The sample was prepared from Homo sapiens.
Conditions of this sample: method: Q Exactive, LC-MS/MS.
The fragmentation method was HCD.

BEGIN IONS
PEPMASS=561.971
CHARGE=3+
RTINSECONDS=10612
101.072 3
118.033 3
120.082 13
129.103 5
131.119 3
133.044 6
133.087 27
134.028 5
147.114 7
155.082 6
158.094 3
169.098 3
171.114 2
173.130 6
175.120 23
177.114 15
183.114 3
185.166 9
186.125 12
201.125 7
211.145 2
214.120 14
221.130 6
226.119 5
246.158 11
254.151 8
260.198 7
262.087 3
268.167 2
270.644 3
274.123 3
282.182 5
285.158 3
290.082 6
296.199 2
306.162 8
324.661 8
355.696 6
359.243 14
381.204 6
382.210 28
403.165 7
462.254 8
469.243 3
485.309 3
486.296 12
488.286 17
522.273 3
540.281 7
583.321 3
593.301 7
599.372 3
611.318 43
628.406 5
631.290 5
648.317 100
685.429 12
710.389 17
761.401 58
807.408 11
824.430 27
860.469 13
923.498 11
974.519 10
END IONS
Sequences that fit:
* PGVQSAAVNVIC[+57.0215]ELAR (99%)
PTMs: carbamidomethylation on C12 | Elemental formula: C71H122N22O23S | Bond coverage: 14 of 15 | Protein: AP-3 complex subunit delta-1 (AP3D1, O14617) | Protein positions: 197-212
Interpreted peaks:
mz,ion
101.07,imm(Q)
133.04,imm(C(cam))
155.08,b2+
158.09,y1-NH3+
171.11,internal-AV
175.12,y1+
186.13,internal-VN-CO
214.12,internal-VN
246.16,y2+
254.15,b3+
262.09,internal-C[+57.0215]E-CO
274.12,internal-IC[+57.0215]
285.16,internal-GVQ
290.08,internal-C[+57.0215]E
324.66,y5++
359.24,y3+
381.20,y6++
382.21,b4+
403.17,internal-IC[+57.0215]E
469.24,b5+
488.29,y4+
522.27,b6-H2O+
540.28,b6+
583.32,a7+
593.30,b7-H2O+
611.32,b7+
631.29,y5-NH3+
648.32,y5+
710.39,b8+
761.40,y6+
807.41,b9-NH3+
824.43,b9+
860.47,y7+
923.50,b10+
974.52,y8+